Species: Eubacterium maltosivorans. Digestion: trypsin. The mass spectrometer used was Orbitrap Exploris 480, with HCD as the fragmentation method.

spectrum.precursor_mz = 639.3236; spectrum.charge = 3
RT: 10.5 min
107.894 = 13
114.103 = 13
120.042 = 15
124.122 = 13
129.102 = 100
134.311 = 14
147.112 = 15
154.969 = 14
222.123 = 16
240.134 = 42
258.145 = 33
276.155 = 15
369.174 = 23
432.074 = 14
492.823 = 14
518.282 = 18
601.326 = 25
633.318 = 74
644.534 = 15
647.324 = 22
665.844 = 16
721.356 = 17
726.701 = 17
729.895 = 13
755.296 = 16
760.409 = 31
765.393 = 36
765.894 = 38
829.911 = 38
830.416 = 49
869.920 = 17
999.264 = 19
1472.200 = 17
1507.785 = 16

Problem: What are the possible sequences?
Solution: EKEAQEAQNKIELEEK - 99%

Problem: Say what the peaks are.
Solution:
- 129.102: y(1)-H2O
- 633.318: precursor-H2O+++
- 830.416: y(14)++ 13C
- 240.134: b(2)-H2O
- 829.911: y(14)++
- 765.894: y(13)++ 13C
- 765.393: y(13)++
- 258.145: b(2)
- 760.409: y(6)
- 601.326: y(10)++
- 369.174: b(3)-H2O
- 647.324: y(5)
- 518.282: y(4)
- 721.356: y(12)-NH3++
- 665.844: y(11)++
- 276.155: y(2)
- 147.112: y(1)

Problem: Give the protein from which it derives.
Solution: Colicin import membrane protein (CPZ25_010640, A0A4P9C8M1), residues 285 to 300.

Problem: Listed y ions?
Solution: y1, y2, y4, y5, y6, y10, y11, y13 and y14.